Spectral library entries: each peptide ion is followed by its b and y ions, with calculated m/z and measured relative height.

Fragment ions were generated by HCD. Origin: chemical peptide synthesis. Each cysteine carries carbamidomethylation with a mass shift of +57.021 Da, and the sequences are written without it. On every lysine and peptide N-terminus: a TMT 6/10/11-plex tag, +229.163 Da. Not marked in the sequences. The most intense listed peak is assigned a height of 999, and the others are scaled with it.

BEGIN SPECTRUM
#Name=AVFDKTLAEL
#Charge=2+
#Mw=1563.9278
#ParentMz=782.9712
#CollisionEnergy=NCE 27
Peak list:
301.207/150 b1
400.276/150 b2
510.318/90 b5++
547.344/50 b3
560.842/120 b6++
617.384/500 b7++
652.903/639 b8++
662.371/330 b4
717.424/999 b9++
903.571/190 y6
1018.598/30 y7
1019.629/10 b5
1165.667/50 y8
1264.735/40 y9
END SPECTRUM

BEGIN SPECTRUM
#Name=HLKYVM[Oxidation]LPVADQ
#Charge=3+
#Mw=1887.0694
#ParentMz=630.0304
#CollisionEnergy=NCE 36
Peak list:
147.076/509 y1
262.103/290 y2
333.140/60 y3
367.229/150 b1
419.289/120 b3++
480.313/40 b2
500.821/210 b4++
529.262/60 y5
550.355/480 b5++
623.873/999 b6++
642.346/20 y6
680.415/739 b7++
728.941/90 b8++
778.475/160 b9++
813.994/40 b10++
871.507/70 b11++
1000.634/20 b4
1099.703/20 b5
1246.738/20 b6
END SPECTRUM

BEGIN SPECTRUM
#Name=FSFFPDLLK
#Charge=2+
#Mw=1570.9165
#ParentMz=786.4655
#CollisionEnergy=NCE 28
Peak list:
376.276/410 y1
377.239/380 b1
464.271/240 b2
489.360/140 y2
602.444/829 y3
611.339/370 b3
717.471/40 y4
758.407/849 b4
814.524/999 y5
961.592/310 y6
970.487/519 b6
1083.571/90 b7
1108.660/170 y7
1195.692/270 y8
END SPECTRUM

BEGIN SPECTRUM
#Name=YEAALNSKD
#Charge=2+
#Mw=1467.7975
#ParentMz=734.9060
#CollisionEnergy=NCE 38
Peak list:
393.234/609 b1
491.303/200 y2
522.276/979 b2
578.335/629 y3
593.313/769 b3
664.350/999 b4
668.387/490 b8++
692.378/549 y4
777.434/509 b5
805.462/420 y5
876.499/390 y6
891.477/360 b6
947.536/500 y7
978.509/160 b7
1076.578/390 y8
END SPECTRUM

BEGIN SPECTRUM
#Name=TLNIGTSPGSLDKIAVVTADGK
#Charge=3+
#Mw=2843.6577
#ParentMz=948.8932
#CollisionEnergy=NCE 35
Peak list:
331.218/300 b1
376.276/250 y1
433.297/999 y2
444.302/210 b2
548.324/110 y3
558.345/420 b3
619.361/150 y4
671.429/280 b4
720.409/360 y5
728.450/120 b5
730.466/659 y10++
787.980/70 y11++
819.477/350 y6
829.498/170 b6
844.522/40 y12++
872.006/300 b13++
888.038/30 y13++
916.530/450 b7
918.546/230 y7
928.548/380 b14++
964.067/430 b15++
965.075/320 y15++
989.583/350 y8
1008.591/140 y16++
1013.583/370 b8
1059.115/70 y17++
1063.135/190 b17++
1087.625/330 y18++
1102.667/140 y9
1113.659/70 b18++
1144.167/80 y19++
1149.178/40 b19++
1157.636/70 b10
1201.189/120 y20++
1206.691/300 b20++
1257.731/100 y21++
1270.720/40 b11
1385.747/260 b12
1459.925/20 y10
END SPECTRUM

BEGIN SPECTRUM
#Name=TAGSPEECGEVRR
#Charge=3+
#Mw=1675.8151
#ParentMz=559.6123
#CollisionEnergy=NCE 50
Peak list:
175.119/969 y1
215.648/90 y3++
308.680/30 y5++
331.220/370 y2
388.695/70 y6++
402.255/380 b2
430.288/40 y3
453.217/30 y7++
459.276/819 b3
546.308/999 b4
566.264/30 y9++
616.353/40 y5
643.361/20 b5
772.404/100 b6
776.383/20 y6
901.446/20 b7
905.426/10 y7
END SPECTRUM

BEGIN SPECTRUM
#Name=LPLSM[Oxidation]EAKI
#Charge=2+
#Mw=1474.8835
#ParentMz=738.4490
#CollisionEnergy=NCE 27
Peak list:
343.254/999 b1
440.307/20 b2
489.360/40 y2
553.391/40 b3
560.397/60 y3
567.326/270 y8++
640.423/20 b4
672.902/130 b8++
689.440/20 y4
916.501/20 b6
923.507/20 y6
1133.644/220 y8
END SPECTRUM

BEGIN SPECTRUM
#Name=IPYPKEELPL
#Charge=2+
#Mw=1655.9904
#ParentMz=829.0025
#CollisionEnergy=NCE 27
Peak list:
229.155/110 y2
343.254/999 b1
440.307/10 b2
527.821/10 y7++
529.344/20 b5++
593.865/70 b6++
603.370/60 b3
657.879/250 y9++
658.387/370 b7++
714.929/939 b8++
763.455/50 b9++
1054.635/90 y7
1314.751/480 y9
1315.766/260 b7
1428.850/40 b8
END SPECTRUM

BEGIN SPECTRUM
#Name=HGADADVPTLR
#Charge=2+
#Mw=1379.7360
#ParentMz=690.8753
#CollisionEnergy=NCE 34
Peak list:
175.119/230 y1
288.203/20 y2
367.229/240 b1
398.693/60 b6++
424.251/40 b2
448.227/40 b7++
486.303/120 y4
495.288/50 b3
547.277/10 b9++
585.372/999 y5
610.315/240 b4
681.352/70 b5
700.399/10 y6
771.436/230 y7
796.379/749 b6
886.463/30 y8
895.447/180 b7
957.500/40 y9
1014.521/180 y10
END SPECTRUM

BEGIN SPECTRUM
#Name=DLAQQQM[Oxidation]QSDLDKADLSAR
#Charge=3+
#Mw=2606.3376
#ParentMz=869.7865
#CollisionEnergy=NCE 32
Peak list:
175.119/410 y1
246.156/80 y2
333.188/90 y3
345.197/739 b1
446.272/999 y4
458.281/440 b2
495.301/450 y7++
529.318/659 b3
552.814/30 y8++
561.299/110 y5
609.356/330 y9++
632.336/130 y6
657.377/519 b4
666.870/50 y10++
710.386/60 y11++
774.415/20 y12++
785.435/370 b5
913.494/220 b6
989.594/180 y7
1104.621/50 y8
1217.705/120 y9
1332.732/40 y10
1419.764/70 y11
1547.823/30 y12
END SPECTRUM

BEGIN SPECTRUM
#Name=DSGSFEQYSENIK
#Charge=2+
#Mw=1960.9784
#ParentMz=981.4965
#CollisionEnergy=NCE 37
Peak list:
345.197/619 b1
376.276/999 y1
432.229/240 b2
489.251/200 b3
489.360/330 y2
576.283/470 b4
603.403/430 y3
723.351/350 b5
732.445/180 y4
819.477/390 y5
852.394/719 b6
980.452/679 b7
982.541/300 y6
1110.599/180 y7
1143.516/290 b8
1230.548/140 b9
1239.642/120 y8
1359.590/170 b10
1386.710/70 y9
1473.633/310 b11
1530.764/40 y11
1586.717/80 b12
1617.796/100 y12
END SPECTRUM

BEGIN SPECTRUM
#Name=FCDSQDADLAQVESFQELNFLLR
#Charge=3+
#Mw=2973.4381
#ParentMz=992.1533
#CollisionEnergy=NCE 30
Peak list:
175.119/170 y1
288.203/180 y2
377.239/40 b1
401.287/150 y3
537.269/60 b2
548.355/160 y4
652.296/180 b3
662.398/270 y5
739.328/110 b4
775.482/240 y6
867.387/220 b5
904.525/270 y7
982.414/190 b6
1032.584/370 y8
1053.451/160 b7
1168.478/999 b8
1179.652/260 y9
1266.684/450 y10
1281.562/330 b9
1352.599/410 b10
1395.727/679 y11
1480.658/190 b11
1494.795/240 y12
1579.726/80 b12
1622.854/100 y13
1693.891/50 y14
1708.769/40 b13
1795.801/20 b14
1942.869/10 b15
END SPECTRUM